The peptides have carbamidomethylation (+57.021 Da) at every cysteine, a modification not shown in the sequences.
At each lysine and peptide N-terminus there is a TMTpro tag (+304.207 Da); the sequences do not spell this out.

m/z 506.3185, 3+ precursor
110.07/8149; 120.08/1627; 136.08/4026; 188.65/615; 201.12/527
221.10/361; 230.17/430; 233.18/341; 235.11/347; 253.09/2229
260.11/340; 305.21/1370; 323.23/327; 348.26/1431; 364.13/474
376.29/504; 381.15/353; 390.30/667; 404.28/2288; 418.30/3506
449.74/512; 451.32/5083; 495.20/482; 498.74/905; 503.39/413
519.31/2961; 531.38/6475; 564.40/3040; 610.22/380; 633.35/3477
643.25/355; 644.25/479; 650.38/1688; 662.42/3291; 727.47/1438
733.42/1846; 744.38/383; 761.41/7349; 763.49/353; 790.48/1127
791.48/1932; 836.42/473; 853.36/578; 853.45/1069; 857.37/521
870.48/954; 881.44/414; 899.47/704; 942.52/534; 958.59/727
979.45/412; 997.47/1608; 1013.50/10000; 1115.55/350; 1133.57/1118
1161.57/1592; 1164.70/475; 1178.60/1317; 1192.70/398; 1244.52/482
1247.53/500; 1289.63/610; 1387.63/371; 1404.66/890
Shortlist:
* LIMQYLK (prob. 99%)
Modifications: only the fixed ones; Molecular formula: C59[13C]14H123N11[15N]4O16S; Theoretical neutral mass: 1515.9344 Da; Precursor mass error: -0.5 ppm; Share of listed intensity explained: 30%; Bonds covered: 6 of 6; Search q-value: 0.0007; Protein: WD40 repeat-containing protein SMU1 (Smu1, Q99M63); Location: 13-19; Precursor neutral mass: 1515.934 Da; Residues the ladder does not order: none
Labelled peaks: 451.32 [y1], 564.40 [y2], 727.47 [y3], 418.30 [b1], 531.38 [b2], 662.42 [b3], 790.48 [b4], 390.30 [a1], 503.39 [a2], 136.08 [immonium Y], 305.21 [cleaved tag]

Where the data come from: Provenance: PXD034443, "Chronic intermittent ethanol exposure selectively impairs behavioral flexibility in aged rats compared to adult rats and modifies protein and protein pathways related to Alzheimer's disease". Origin (species): Rattus norvegicus. Sample conditions: material: hippocampus; time: aged (70 weeks old at start); tmt mix: ethanol gavage and water gavage rats; fraction: 3. Peptides were produced with trypsin as the protease. Mass spectrometer used: Q Exactive HF.